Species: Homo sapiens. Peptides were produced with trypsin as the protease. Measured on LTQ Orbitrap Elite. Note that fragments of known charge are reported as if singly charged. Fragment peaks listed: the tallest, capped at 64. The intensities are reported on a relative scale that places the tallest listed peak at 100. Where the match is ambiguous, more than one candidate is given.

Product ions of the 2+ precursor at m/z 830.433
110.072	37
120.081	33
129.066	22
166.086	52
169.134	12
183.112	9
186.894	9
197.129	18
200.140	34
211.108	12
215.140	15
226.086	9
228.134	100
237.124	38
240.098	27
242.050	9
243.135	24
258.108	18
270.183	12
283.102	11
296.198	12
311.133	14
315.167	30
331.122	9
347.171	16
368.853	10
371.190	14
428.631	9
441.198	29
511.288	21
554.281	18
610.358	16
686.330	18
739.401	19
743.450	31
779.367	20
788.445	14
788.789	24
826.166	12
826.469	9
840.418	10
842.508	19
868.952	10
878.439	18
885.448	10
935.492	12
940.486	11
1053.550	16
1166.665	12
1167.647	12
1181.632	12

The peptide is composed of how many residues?
It contains 15 residues.

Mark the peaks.
228.13 b2, 166.09 y1, 237.12 y2, 200.14 a2, 120.08 imm(F), 315.17 b3, 511.29 b5, 1053.55 b10, 347.17 y3-18, 610.36 b6, 211.11 b2-17, 1166.67 b11, 296.20 internal PVV, 940.49 b9

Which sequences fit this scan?
NLSPVVSNELLEQAF (confident, 99%)

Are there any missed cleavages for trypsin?
No.